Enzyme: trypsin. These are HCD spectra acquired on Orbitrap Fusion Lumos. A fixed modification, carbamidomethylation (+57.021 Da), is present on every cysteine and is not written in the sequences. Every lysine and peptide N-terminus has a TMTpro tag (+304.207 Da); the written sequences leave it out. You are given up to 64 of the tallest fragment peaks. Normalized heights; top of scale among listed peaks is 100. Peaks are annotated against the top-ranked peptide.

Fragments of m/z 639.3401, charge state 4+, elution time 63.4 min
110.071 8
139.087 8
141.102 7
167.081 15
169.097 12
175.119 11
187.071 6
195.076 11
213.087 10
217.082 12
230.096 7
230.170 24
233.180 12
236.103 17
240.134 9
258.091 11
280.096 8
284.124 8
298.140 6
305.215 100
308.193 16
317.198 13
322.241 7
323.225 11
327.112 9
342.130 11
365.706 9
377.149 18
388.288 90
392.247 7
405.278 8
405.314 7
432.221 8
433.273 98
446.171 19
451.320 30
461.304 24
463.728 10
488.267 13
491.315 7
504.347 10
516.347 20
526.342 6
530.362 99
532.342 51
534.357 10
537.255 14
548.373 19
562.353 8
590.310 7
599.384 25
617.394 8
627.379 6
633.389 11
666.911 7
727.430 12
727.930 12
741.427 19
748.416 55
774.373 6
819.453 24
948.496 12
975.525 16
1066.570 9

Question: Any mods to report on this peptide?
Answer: Yes - phosphorylation on S11.

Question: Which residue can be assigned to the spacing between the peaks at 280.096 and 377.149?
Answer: Between the peaks lies a gap of 97.053, matching proline (P), for which the residue mass is 97.053.

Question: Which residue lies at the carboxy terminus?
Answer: Threonine, i.e. T.

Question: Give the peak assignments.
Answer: 280.096 y2 | 305.215 intact tag | 377.149 y3 | 405.278 a1 | 433.273 b1 | 446.171 y4-H3PO4 | 488.267 y6-H3PO4^2 | 504.347 a2 | 532.342 b2 | 537.255 y6^2 | 633.389 b3 | 741.427 b8^2 | 748.416 b4 | 819.453 b5 | 948.496 b6 | 975.525 y6-H3PO4

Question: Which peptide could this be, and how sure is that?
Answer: QVTDAETKPKS(+79.97)PCT
Estimated confidence: near certain, 99%
Alternatives: none